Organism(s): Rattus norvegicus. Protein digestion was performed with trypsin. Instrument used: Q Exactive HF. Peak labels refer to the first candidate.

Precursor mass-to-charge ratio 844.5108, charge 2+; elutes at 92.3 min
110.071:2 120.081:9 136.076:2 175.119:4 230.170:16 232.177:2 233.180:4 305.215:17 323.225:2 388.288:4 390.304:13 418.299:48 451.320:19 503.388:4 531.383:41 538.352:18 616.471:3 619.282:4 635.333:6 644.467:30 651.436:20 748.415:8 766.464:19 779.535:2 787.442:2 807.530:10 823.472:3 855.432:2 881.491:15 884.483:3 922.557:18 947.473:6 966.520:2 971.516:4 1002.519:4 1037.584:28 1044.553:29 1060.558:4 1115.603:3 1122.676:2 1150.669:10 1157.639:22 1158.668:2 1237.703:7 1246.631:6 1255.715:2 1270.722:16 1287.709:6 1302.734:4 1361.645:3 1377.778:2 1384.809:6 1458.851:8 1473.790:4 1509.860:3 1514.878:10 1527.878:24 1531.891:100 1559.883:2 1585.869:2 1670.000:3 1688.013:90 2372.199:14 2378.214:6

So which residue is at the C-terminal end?
Lysine, K.

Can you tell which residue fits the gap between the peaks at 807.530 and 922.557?
That is a gap of 115.027, so it matches aspartate (D) (residue mass 115.027).

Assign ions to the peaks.
y1 451.320 | y2 538.352 | y3 651.436 | y4 766.464 | y5 881.491 | y6 1044.553 | y7 1157.639 | y8 1270.722 | b1 418.299 | b2 531.383 | b3 644.467 | b4 807.530 | b5 922.557 | b6 1037.584 | b7 1150.669 | b8 1237.703 | a1 390.304 | a2 503.388 | a3 616.471 | a4 779.535 | a7 1122.676 | p 1688.013 | imm. Y 136.076 | cleaved tag 305.215

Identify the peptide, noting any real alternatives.
[TMTpro]-LIIYDDLSK[TMTpro] (prob. 0.99)